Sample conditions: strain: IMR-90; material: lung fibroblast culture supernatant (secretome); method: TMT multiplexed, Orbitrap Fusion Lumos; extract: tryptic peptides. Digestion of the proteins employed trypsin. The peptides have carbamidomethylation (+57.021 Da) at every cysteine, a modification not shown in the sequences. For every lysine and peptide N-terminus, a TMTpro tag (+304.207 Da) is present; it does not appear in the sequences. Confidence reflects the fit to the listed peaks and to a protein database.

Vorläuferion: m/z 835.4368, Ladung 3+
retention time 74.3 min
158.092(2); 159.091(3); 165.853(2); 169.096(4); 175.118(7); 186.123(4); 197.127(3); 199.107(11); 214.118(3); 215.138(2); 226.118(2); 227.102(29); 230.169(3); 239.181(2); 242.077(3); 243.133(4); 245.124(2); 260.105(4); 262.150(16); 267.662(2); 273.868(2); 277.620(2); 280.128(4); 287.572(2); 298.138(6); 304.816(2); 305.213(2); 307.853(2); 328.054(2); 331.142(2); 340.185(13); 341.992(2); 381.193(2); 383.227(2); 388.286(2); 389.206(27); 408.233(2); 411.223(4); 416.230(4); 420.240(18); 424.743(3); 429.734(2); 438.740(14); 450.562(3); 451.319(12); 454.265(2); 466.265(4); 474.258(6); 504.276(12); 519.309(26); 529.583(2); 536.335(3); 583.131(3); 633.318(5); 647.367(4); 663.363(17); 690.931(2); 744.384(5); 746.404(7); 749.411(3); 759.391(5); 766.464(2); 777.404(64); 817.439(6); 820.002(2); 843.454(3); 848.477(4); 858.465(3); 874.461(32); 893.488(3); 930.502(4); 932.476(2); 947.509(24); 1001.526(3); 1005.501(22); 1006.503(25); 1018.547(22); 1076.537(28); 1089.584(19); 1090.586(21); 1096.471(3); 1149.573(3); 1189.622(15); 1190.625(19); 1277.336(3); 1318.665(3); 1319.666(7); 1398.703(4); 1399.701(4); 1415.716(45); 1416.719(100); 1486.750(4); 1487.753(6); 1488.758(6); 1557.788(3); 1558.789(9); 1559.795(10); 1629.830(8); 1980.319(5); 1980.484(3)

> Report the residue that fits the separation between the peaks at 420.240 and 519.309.
Gap: 99.069 | Match: valine (V) | Residue mass: 99.068

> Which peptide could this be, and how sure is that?
DVQNVAAAP[Oxidation]ELAMGALELESR
Conf.: almost certain, 99%
Runners-up: none close

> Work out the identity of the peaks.
mz,ion
158.092,y1-NH3
175.118,y1
214.118,internal AAA
245.124,y2-NH3
260.105,internal AMG
262.150,y2
305.213,tag ion
331.142,internal AMGA
420.240,b1
504.276,y4
519.309,b2
633.318,y5
647.367,b3
744.384,b4-NH3
746.404,y6
817.439,y7
843.454,b5-NH3
874.461,y8
1005.501,y9
1006.503,y9 M+1
1076.537,y10
1189.622,y11
1190.625,y11 M+1
1318.665,y12

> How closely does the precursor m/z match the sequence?
Theory gives m/z 835.4377; the error is then -1.1 ppm.

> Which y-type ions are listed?
y1, y2, y4, y5, y6, y7, y8, y9, y10, y11 and y12.

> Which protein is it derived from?
Sulfhydryl oxidase 1 (QSOX1, O00391), residues 554 to 574.